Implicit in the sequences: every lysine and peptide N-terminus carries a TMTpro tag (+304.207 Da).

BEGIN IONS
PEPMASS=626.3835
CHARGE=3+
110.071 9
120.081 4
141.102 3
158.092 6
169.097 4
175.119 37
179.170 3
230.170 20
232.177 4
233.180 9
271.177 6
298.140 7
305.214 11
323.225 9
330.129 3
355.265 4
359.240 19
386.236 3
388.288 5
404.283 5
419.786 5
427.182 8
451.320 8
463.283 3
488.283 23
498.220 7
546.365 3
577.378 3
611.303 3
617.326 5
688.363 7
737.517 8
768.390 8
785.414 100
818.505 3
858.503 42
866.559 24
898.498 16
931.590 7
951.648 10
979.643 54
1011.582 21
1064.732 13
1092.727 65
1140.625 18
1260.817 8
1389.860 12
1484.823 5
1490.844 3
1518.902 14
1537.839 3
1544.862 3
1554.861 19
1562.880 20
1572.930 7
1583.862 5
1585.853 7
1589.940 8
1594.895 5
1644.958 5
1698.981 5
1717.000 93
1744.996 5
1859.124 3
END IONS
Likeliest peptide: KELIPAEEALR, 99%
Mods: only the fixed ones | Formula: C72[13C]14H147N17[15N]4O24 | Share of listed intensity explained: 61% | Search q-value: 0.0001 | Protein match: Plectin (Plec, Q9QXS1) | Residues: 3932-3942
Ions assigned: 175.119 [y1] | 359.240 [y3] | 488.283 [y4] | 617.326 [y5] | 688.363 [y6] | 785.414 [y7] | 898.498 [y8] | 1011.582 [y9] | 1140.625 [y10] | 737.517 [b1] | 866.559 [b2] | 979.643 [b3] | 1092.727 [b4] | 1260.817 [b6] | 1389.860 [b7] | 1518.902 [b8] | 1589.940 [b9] | 158.092 [y1-NH3] | 271.177 [y2-NH3] | 768.390 [y7-NH3] | 951.648 [a3] | 1064.732 [a4] | 141.102 [PA-CO internal] | 169.097 [PA internal] | 298.140 [PAE internal] | 330.129 [AEE internal] | 427.182 [PAEE internal] | 498.220 [PAEEA internal] | 611.303 [PAEEAL internal] | 305.214 [whole tag]

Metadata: Sample from Mus musculus. Cleavage enzyme: trypsin. Run on Orbitrap Fusion Lumos.